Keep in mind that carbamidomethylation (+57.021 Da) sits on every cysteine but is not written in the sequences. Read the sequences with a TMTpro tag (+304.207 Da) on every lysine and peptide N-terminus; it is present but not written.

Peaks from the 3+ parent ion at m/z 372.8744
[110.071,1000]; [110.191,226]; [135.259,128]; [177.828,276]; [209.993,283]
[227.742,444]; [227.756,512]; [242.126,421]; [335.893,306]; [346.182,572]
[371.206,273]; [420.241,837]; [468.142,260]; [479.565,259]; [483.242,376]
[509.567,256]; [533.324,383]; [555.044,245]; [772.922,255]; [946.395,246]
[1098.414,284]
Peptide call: DITHGNR
Assignment confidence: probable
Other possibilities: none in contention
Mods: only the fixed ones
Chemical formula: C40[13C]7H78N14[15N]2O15
Matched intensity: 46%
Bond coverage: 4 of 6
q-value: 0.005
Source protein: Large ribosomal subunit protein mL49 (MRPL49, Q13405)
Position in protein: 99-105
Species: Homo sapiens
Residues the ladder does not order: G5-R7
Annotated peaks:
110.071 H immonium
420.241 b1
346.182 y3
242.126 y4++
533.324 b2
483.242 y4

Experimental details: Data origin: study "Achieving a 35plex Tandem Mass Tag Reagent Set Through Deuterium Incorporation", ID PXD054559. Species of origin: Homo sapiens. Cell lysis in 8 M urea/EPPS, reduction (TCEP), alkylation (iodoacetamide), chloroform-methanol precipitation, Lys-C/trypsin digestion, TMTpro/TMTproD labelling with bridge channel, pooling, Sep-Pak desalting; Orbitrap Exploris 480 / Eclipse LC-MS/MS. Recorded for this sample: material: cells. Protein cleavage by trypsin. Fragmentation | HCD.